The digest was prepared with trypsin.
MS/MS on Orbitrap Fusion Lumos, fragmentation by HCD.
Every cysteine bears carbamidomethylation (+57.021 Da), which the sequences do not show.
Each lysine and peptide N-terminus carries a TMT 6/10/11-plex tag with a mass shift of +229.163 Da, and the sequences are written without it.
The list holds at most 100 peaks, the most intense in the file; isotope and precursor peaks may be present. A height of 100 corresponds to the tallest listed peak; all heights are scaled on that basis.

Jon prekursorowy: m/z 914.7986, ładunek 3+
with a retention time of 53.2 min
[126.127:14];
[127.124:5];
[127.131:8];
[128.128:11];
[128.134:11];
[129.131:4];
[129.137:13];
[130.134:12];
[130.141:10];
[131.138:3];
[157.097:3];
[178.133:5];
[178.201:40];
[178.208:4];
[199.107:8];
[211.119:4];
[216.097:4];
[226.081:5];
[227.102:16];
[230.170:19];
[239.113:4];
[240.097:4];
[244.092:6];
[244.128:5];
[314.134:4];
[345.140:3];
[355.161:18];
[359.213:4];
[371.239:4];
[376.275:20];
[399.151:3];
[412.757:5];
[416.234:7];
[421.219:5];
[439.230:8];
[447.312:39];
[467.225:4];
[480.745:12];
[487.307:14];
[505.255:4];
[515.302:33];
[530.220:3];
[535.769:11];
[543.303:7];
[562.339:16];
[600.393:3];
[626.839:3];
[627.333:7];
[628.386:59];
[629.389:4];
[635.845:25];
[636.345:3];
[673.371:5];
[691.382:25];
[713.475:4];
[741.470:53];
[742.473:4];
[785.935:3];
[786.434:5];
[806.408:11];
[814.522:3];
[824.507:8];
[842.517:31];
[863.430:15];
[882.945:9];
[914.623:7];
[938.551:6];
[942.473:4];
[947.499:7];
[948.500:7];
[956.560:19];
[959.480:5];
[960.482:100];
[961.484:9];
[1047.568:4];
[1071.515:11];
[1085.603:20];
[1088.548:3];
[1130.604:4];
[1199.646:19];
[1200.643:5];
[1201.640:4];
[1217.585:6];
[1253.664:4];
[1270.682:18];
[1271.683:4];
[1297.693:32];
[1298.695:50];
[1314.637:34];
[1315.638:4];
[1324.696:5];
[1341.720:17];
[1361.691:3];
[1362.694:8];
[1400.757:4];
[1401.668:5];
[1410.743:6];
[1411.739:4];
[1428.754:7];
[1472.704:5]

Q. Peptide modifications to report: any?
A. Modifications to report: none.

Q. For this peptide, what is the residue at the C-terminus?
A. The residue is lysine (K).

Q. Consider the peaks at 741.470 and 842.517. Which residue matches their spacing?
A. Gap of 101.047 observed, consistent with residue mass 101.048 for threonine (T).

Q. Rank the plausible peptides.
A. EGVILTNENAASPEQPGDEDAK
Confidence in the match: confident

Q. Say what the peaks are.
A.
tag reporter: 126.13
tag reporter: 127.12
tag reporter: 127.13
tag reporter: 128.13
tag reporter: 128.13
tag reporter: 129.13
tag reporter: 129.14
tag reporter: 130.13
tag reporter: 130.14
tag reporter: 131.14
int. GV: 157.10
int. PE-28: 199.11
int. TN: 216.10
int. NE-18: 226.08
int. PE: 227.10
tag ion: 230.17
int. NE: 244.09
int. SPE: 314.13
int. TNE: 345.14
int. PEQ: 355.16
b1: 359.21
y1: 376.28
int. PGDE: 399.15
b2: 416.23
y2: 447.31
y7^2+: 480.75
a3: 487.31
b3: 515.30
y8-18^2+: 535.77
y3: 562.34
a4: 600.39
b4: 628.39
b4 isotope: 629.39
y4-18: 673.37
y4: 691.38
a5: 713.48
b5: 741.47
b5 isotope: 742.47
y5: 806.41
a6: 814.52
b6-18: 824.51
b6: 842.52
y6: 863.43
b7-18: 938.55
y7-18: 942.47
b7: 956.56
y7: 960.48
y7 isotope: 961.48
y8-17: 1071.52
b8: 1085.60
y8: 1088.55
b9: 1199.65
b9 isotope: 1200.64
b9 2nd isotope: 1201.64
y9: 1217.59
b10-17: 1253.66
b10: 1270.68
b10 isotope: 1271.68
y10: 1314.64
y10 isotope: 1315.64
b11-17: 1324.70
b11: 1341.72
a12: 1400.76
y11: 1401.67
b12-18: 1410.74
b12-18 isotope: 1411.74
b12: 1428.75
y12: 1472.70

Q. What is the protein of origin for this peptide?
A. RNA cytosine C(5)-methyltransferase NSUN2 (Nsun2, Q1HFZ0), residues 712 to 733.